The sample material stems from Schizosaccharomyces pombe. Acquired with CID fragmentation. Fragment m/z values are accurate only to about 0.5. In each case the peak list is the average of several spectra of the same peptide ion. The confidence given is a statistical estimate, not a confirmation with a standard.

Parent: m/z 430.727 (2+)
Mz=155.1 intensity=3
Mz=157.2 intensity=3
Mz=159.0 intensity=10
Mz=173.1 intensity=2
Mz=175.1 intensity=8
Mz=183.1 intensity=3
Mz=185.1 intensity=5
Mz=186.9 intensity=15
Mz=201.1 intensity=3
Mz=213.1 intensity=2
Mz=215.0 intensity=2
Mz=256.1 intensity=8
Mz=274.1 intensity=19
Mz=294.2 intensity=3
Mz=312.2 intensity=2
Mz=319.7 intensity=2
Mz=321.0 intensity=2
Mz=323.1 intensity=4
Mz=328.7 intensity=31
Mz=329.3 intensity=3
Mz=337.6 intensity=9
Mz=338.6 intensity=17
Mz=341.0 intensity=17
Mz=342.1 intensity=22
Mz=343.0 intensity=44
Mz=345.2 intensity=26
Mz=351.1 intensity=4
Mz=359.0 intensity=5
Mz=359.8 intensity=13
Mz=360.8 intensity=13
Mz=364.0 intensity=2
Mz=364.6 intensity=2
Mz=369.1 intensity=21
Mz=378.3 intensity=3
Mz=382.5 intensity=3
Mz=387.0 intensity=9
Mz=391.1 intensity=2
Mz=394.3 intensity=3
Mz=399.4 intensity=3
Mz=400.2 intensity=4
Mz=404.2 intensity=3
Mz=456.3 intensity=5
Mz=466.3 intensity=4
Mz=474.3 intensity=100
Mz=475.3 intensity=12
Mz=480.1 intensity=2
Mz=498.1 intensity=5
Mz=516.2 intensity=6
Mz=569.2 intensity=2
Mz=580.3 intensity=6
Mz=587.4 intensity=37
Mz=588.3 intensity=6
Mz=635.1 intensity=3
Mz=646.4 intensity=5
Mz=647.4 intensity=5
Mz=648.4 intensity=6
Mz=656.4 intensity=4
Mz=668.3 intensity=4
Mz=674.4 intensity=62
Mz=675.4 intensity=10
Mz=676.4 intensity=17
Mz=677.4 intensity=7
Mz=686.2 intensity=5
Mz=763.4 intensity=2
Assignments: 175.1: y1+; 345.2: y3+; 474.3: y4+; 587.4: y5+; 674.4: y6+; 337.6: y6++; 186.9: b2+; 387.0: b4+; 516.2: b5+; 686.2: b7+; 456.3: y4-H2O+; 656.4: y6-H2O+; 328.7: y6-H2O++; 369.1: b4-H2O+; 668.3: b7-H2O+; 159.0: a2+; 256.1: b3-H2O+ or y2-H2O+; 274.1: b3+ or y2+; 475.3: y4+ M+1; 588.3: y5+ M+1; 675.4: y6+ M+1
Best hit: DASIEAVR
Chance of being right: 0.99
Modifications: none
Elemental formula: C35H61N11O14
Explained intensity: 61%
Backbone bonds with an ion: 5 of 7